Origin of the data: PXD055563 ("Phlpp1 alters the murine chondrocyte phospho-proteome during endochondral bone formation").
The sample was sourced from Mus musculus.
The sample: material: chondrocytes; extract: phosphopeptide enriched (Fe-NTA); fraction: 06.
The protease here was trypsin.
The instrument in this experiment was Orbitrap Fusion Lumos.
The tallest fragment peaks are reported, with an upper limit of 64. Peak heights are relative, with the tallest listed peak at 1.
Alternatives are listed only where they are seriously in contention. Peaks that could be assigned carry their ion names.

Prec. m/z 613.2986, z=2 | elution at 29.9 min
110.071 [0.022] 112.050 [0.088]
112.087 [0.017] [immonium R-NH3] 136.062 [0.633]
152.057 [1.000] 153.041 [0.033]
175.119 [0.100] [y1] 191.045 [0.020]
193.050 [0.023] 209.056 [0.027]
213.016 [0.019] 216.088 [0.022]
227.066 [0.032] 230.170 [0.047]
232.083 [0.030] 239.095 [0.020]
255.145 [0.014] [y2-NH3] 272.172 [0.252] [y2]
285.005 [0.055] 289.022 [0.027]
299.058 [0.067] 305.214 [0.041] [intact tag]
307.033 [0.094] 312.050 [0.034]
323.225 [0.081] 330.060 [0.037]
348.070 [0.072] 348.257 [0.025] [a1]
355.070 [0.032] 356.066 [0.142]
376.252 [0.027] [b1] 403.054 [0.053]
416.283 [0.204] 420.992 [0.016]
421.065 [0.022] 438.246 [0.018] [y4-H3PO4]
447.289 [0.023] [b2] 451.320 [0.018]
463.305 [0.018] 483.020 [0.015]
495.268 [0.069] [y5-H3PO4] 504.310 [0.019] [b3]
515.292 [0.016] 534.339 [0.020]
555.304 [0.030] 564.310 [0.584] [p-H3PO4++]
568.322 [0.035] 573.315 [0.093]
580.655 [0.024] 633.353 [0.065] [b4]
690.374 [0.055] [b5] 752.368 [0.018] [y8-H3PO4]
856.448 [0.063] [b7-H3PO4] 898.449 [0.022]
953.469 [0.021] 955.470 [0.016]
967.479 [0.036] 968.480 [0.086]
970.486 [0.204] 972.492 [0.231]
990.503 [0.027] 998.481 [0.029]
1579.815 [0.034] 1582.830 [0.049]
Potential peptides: {"[+304.2071]-AAGEGPS[+79.9663]PR": 0.99}
Modifications: a TMTpro tag on the N-terminus and phosphorylation on S7
Molecular formula: C42[13C]7H82N13[15N]2O19P
Theoretical neutral mass: 1224.5825 Da
Share of listed intensity explained: 26%
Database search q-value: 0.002
Neutral mass: 1224.583 Da
Residues whose order the peaks leave open: P6-S7